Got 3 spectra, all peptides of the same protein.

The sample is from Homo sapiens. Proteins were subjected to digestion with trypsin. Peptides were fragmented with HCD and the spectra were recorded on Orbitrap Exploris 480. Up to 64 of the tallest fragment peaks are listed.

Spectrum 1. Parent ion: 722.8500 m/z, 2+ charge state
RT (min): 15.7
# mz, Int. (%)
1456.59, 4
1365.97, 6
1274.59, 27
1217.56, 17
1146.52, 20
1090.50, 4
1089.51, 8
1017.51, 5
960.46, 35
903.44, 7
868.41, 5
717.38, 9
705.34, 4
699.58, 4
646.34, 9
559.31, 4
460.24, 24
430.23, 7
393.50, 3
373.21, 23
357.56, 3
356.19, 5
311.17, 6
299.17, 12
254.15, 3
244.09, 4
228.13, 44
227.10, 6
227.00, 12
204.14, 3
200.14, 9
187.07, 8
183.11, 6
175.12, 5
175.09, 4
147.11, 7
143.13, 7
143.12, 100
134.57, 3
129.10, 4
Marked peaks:
  147.11 y1 +K
  373.21 y3 +PE
  460.24 y4 +S
  559.31 y5 +V
  646.34 y6 +S
  717.38 y7 +A
  903.44 y9 +GE
  960.46 y10 +G
  1089.51 y11 +E
  1146.52 y12 +G
  1217.56 y13 +A
  1274.59 y14 +G
  228.13 b2 +[Carbamidomethyl]-LG
  299.17 b3 +A
  356.19 b4 +G
  129.10 y1-H2O
  143.12 a1
  200.14 a2
  187.07 int GE
  227.10 int PE
  244.09 int GEG
Best hit: [Carbamidomethyl]-LGAGEGGEASVSPEK (high)

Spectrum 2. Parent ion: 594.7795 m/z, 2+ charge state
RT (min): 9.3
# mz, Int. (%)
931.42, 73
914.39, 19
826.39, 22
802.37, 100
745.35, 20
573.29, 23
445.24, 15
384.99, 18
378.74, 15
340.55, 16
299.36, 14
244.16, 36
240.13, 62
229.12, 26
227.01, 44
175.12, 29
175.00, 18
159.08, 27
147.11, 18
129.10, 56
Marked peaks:
  147.11 y1 +K
  244.16 y2 +P
  445.24 y4 +SN
  573.29 y5 +Q
  745.35 y7 +GD
  802.37 y8 +G
  931.42 y9 +E
  159.08 b2 +GT
  129.10 y1-H2O
  914.39 y9-NH3
  240.13 b3-H2O
  229.12 int VE
Best hit: GTVEGGDQSNPK (very high)

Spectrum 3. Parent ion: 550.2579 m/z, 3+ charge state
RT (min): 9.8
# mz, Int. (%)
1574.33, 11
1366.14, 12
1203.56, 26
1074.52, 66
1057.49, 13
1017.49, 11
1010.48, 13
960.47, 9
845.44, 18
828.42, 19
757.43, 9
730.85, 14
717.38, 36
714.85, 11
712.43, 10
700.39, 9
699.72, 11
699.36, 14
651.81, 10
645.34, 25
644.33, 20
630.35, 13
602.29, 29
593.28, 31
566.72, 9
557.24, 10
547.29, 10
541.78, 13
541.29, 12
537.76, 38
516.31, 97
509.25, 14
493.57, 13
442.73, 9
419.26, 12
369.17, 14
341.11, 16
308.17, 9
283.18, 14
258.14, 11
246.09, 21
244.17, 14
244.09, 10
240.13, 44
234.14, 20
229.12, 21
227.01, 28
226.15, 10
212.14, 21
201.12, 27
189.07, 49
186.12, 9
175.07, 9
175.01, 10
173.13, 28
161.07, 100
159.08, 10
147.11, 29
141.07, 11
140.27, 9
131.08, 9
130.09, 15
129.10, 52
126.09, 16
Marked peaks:
  147.11 y1 +K
  234.14 y2 +S
  419.26 y3 +K[Carbamidomethyl]
  516.31 y4 +P
  630.35 y5 +N
  717.38 y6 +S
  845.44 y7 +Q
  960.47 y8 +D
  1017.49 y9 +G
  509.25 y9²⁺
  1074.52 y10 +G
  537.76 y10²⁺
  1203.56 y11 +E
  602.29 y11²⁺
  651.81 y12²⁺ +V
  730.85 y14²⁺ +GT
  189.07 b2 +GM
  246.09 b3 +G
  129.10 y1-H2O
  130.09 y1-NH3
  699.36 y6-H2O
  828.42 y7-NH3
  1057.49 y10-NH3
  593.28 y11-H2O²⁺
  557.24 b6-H2O
  161.07 a2
  131.08 int GT-CO
  141.07 int GT-H2O
  159.08 int GT
  173.13 int TV-CO
  201.12 int TV
  229.12 int VE
  240.13 int GTV-H2O
  244.09 int DQ
  258.14 int GTV
  283.18 int PK[Carbamidomethyl]
Best hit: GMGTVEGGDQSNPK[Carbamidomethyl]SK (high)

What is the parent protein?
Treacle protein (TCOF1, Q13428).

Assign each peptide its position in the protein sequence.
LGAGEGGEASVSPEK (1367-1381), GMGTVEGGDQSNPKSK (1424-1439), GTVEGGDQSNPK (1426-1437).

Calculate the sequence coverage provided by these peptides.
Coverage by residue: 31 of 1488 (2%).